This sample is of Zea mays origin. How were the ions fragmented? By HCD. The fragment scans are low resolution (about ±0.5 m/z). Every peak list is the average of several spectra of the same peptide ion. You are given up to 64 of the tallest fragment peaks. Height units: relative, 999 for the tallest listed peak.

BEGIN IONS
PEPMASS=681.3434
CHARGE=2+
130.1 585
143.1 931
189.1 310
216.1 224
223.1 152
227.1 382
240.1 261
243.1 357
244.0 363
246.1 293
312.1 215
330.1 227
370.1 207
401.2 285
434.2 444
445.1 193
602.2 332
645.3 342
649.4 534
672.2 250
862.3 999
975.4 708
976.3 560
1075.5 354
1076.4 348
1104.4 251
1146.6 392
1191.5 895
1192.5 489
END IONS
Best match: VASELDALEGTEK (prob. 90%)
Modified residues: none
Elemental formula: C57H96N14O24
Calculated monoisotopic mass: 1360.6722 Da
Bond coverage: 5 of 12
Fragment matches: 434.2: y4, 862.3: y8, 975.4: y9 +L, 1104.4: y10 +E, 1191.5: y11 +S, 240.1: b3-18, 370.1: b4-17, 143.1: a2, 330.1: y6-18^2 or y6-17^2, 672.2: precursor-18^2, 976.3: y9 13C, 1192.5: y11 13C